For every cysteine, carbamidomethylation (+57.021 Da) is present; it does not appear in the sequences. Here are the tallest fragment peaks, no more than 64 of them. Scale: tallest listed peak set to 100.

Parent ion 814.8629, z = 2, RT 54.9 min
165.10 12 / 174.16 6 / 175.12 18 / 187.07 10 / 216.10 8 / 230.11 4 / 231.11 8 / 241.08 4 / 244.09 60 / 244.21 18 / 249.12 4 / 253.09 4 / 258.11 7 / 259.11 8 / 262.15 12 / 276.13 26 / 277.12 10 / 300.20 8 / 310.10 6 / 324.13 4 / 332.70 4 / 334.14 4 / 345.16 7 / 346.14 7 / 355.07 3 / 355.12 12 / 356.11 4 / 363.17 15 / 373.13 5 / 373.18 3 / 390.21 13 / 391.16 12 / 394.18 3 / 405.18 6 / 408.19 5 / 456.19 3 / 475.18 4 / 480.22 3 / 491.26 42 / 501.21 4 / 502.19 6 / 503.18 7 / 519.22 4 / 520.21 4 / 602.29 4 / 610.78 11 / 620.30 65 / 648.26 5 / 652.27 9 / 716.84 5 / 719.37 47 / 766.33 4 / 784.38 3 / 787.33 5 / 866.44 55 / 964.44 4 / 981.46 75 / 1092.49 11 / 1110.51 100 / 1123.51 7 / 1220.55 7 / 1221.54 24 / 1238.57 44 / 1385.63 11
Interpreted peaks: 175.12 y1+ +R; 262.15 y2+ +S; 390.21 y3+ +Q; 491.26 y4+ +T; 620.30 y5+ +E; 719.37 y6+ +V; 866.44 y7+ +F; 981.46 y8+ +D; 1110.51 y9+ +E; 1238.57 y10+ +Q; 1385.63 y11+ +F; 244.09 b3+ +GGE; 391.16 b4+ +F; 519.22 b5+ +Q; 648.26 b6+ +E; 373.18 y3-NH3+; 602.29 y5-H2O+; 964.44 y8-NH3+; 1092.49 y9-H2O+; 1220.55 y10-H2O+; 1221.54 y10-NH3+; 610.78 y10-H2O++; 501.21 b5-H2O+; 502.19 b5-NH3+; 216.10 a3+; 363.17 a4+; 187.07 internal GE; 230.11 internal TQ; 249.12 internal EF-CO; 258.11 internal QE; 259.11 internal EF-H2O; 276.13 internal FQ; 277.12 internal EF; 334.14 internal GEF; 405.18 internal EFQ; 520.21 internal FQED
ID: GGEFQEDFVETQSR - 0.99
Formula: C69H101N19O27
Monoisotopic mass: 1627.7114 Da
Explained intensity: 81%
Cleavages seen: 11 of 13
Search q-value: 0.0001
Source protein: Ras family GTPase (EHI_091090, C4M7P6)
Protein positions: 25-38
Measured neutral mass: 1627.711 Da

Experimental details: The material is from Entamoeba histolytica HM-1:IMSS. Digest: trypsin. The data come from Orbitrap Fusion Lumos.